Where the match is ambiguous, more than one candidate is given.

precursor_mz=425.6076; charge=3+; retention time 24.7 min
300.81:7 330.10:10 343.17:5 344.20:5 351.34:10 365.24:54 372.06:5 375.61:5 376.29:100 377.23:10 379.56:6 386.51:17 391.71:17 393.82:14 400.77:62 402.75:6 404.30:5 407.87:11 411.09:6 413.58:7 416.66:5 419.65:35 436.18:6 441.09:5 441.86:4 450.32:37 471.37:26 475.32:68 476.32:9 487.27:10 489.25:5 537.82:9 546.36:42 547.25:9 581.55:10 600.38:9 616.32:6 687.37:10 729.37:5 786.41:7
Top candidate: IK(tmt)EEAVK(tmt)
Confidence: 0.99
Mods: a TMT 6/10/11-plex tag on K2 and a TMT 6/10/11-plex tag on K7
Formula: C52[13C]8H105N11[15N]2O16
Error: -0.1 ppm
Cleavages seen: 6 of 6
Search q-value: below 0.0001
From protein: Ribosomal L1 domain-containing protein 1 (RSL1D1, O76021)
Organism: Homo sapiens
Neutral mass: 1273.801 Da
Order not fixed by the main ion series: none
Peak labels:
376.29  y1
475.32  y2
546.36  y3
402.75  y5^2
581.55  y6^2
471.37  b2
600.38  b3
300.81  b3^2
729.37  b4
365.24  b4^2
400.77  b5^2
450.32  b6^2
786.41  y5-H2O
393.82  y5-H2O^2
391.71  b5-H2O^2
419.65  p-H2O^3
377.23  y1 M+1
476.32  y2 M+1
547.25  y3 M+1

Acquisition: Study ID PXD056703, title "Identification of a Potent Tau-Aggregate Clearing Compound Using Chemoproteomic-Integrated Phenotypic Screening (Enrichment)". Source organism: Homo sapiens. Chemoproteomic target identification for a tau-aggregate clearing compound: SH-SY5Y cells were treated with photoaffinity/alkyne probe compounds with or without excess competitor compound, and probe-labelled proteins were enriched and quantified by TMT multiplexing. The study aims to find the protein targets (e.g. ER thioredoxin-domain proteins) that mediate tau aggregate clearance. Sample conditions: strain: SH-SY5Y; material: cell lysate; extract: streptavidin enrichment of probe-labelled proteins. The digestion used trypsin. Instrument: Orbitrap Fusion Lumos, CID. Expect fragment mass errors of up to 0.5 m/z.